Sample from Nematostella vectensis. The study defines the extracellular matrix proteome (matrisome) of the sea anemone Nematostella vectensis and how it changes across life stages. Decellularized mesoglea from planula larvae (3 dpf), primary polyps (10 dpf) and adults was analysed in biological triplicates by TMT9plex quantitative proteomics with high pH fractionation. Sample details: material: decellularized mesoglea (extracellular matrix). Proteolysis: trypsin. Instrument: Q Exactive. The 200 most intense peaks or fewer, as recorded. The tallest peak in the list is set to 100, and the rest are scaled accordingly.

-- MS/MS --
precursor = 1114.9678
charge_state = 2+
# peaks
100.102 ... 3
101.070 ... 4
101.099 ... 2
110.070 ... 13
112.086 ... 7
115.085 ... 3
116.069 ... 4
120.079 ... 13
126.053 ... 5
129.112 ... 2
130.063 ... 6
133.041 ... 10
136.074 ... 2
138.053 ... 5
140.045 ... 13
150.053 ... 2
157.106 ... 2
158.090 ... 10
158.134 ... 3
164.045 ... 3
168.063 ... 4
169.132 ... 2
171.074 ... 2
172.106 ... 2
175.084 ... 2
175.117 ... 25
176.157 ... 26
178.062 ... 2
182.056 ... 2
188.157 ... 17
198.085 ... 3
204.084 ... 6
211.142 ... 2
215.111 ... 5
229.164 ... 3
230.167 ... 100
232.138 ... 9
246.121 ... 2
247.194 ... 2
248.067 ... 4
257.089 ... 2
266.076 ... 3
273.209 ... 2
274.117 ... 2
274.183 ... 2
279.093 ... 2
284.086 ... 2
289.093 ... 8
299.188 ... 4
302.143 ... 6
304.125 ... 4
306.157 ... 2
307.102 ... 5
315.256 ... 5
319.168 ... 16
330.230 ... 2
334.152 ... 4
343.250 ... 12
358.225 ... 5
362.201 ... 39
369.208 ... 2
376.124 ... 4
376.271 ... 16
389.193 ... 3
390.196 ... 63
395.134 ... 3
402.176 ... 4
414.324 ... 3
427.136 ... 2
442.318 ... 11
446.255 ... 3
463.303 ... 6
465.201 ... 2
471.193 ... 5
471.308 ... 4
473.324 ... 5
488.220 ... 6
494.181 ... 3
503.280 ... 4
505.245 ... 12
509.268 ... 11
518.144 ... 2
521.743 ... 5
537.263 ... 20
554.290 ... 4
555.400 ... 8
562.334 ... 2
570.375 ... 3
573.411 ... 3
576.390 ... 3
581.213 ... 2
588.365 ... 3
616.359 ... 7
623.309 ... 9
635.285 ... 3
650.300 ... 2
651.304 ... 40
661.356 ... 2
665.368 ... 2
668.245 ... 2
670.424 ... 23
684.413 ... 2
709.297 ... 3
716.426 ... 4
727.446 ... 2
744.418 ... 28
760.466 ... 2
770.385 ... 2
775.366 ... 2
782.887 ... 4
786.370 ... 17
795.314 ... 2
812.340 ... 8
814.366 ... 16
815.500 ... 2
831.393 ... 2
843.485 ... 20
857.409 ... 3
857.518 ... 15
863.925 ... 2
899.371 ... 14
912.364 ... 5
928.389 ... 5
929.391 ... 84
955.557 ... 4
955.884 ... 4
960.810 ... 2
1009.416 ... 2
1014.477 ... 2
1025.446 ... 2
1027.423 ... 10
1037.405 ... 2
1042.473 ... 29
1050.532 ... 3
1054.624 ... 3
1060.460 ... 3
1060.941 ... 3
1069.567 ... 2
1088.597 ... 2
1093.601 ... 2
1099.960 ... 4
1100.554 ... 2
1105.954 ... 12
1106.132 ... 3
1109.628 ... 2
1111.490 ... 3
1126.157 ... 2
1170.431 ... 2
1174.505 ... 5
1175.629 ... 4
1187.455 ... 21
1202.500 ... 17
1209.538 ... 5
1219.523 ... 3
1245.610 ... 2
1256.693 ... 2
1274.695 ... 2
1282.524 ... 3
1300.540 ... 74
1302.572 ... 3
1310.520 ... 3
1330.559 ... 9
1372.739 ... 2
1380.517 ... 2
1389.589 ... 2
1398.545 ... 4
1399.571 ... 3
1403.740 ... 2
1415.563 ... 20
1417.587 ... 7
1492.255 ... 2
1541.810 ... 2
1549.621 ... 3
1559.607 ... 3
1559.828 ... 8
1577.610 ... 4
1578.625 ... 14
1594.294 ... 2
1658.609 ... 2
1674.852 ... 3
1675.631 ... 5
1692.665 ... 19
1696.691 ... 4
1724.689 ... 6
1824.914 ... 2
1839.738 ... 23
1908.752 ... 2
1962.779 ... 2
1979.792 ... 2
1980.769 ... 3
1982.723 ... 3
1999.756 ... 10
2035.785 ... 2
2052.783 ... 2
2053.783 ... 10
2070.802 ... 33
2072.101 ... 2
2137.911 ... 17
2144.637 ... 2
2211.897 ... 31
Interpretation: (tmt)-C(cam)FNYDLC(cam)QSC(cam)FWSGR (99%)
Elemental formula: C94[13C]4H138N25[15N]O28S3 | Monoisotopic mass: 2227.9441 Da | Share of listed intensity explained: 59% | Species: Nematostella vectensis | Measured neutral mass: 2227.921 Da
Annotation: 175.12 -> y1; 232.14 -> y2; 319.17 -> y3; 505.25 -> y4; 812.34 -> y6; 899.37 -> y7; 1027.42 -> y8; 1187.46 -> y9; 1300.54 -> y10; 1415.56 -> y11; 1578.63 -> y12; 1692.67 -> y13; 1839.74 -> y14; 390.20 -> b1; 537.26 -> b2; 651.30 -> b3; 814.37 -> b4; 929.39 -> b5; 1042.47 -> b6; 1202.50 -> b7; 1330.56 -> b8; 1417.59 -> b9; 1577.61 -> b10; 1724.69 -> b11; 157.11 -> y1-H2O; 158.09 -> y1-NH3; 215.11 -> y2-NH3; 302.14 -> y3-NH3; 488.22 -> y4-NH3; 635.29 -> y5-NH3; 795.31 -> y6-NH3; 1009.42 -> y8-H2O; 1170.43 -> y9-NH3; 1282.52 -> y10-H2O; 1398.55 -> y11-NH3; 1675.63 -> y13-NH3; 912.36 -> b5-NH3; 1025.45 -> b6-NH3; 1399.57 -> b9-H2O; 1559.61 -> b10-H2O; 1979.79 -> b13-H2O; 1980.77 -> b13-NH3; 362.20 -> a1; 509.27 -> a2; 623.31 -> a3; 786.37 -> a4; 1014.48 -> a6; 1174.51 -> a7; 1302.57 -> a8; 1389.59 -> a9; 1549.62 -> a10; 1696.69 -> a11; 1105.95 -> precursor-H2O^2; 248.07 -> internal-SC(cam); 274.12 -> internal-LC(cam); 279.09 -> internal-YD; 289.09 -> internal-C(cam)Q; 306.16 -> internal-FW-CO; 334.15 -> internal-FW; 376.12 -> internal-C(cam)QS; 395.13 -> internal-SC(cam)F; 402.18 -> internal-LC(cam)Q; 494.18 -> internal-C(cam)FW; 581.21 -> internal-SC(cam)FW; 101.07 -> imm(Q); 112.09 -> imm(R-NH3); 120.08 -> imm(F); 129.11 -> imm(R); 133.04 -> imm(C(cam)); 136.07 -> imm(Y); 230.17 -> cleaved tag